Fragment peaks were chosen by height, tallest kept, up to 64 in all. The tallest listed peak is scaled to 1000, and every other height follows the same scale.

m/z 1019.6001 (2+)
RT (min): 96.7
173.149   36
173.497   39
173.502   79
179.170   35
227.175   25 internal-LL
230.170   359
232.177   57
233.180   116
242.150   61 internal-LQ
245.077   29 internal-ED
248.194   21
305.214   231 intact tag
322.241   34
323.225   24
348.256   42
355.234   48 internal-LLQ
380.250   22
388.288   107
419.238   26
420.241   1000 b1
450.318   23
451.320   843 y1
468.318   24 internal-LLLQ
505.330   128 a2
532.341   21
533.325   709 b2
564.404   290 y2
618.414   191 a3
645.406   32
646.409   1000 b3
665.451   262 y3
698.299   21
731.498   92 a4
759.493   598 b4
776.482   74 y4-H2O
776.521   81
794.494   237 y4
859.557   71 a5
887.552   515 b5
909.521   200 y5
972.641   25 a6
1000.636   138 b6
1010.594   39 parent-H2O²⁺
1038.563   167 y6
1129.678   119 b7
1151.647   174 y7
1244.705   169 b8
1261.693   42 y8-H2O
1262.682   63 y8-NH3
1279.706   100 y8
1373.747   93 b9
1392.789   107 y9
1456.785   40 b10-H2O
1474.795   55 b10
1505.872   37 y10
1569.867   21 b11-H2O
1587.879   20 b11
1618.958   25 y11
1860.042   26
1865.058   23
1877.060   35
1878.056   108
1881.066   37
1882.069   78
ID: [TMTpro]-DLLLQLEDETLK[TMTpro] [very strong]
Modified residues: a TMTpro tag on the N-terminus and a TMTpro tag on K12
Chemical formula: C79[13C]14H158N16[15N]4O29
Mass error: +0.1 ppm
Explained intensity: 84%
Backbone bonds with an ion: 11 of 11
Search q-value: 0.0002
Observed mass: 2037.186 Da

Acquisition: Source organism: Rattus norvegicus. Experimental condition: material: whole brain. The digesting enzyme was trypsin. Instrument: Orbitrap Fusion (fragmentation by HCD).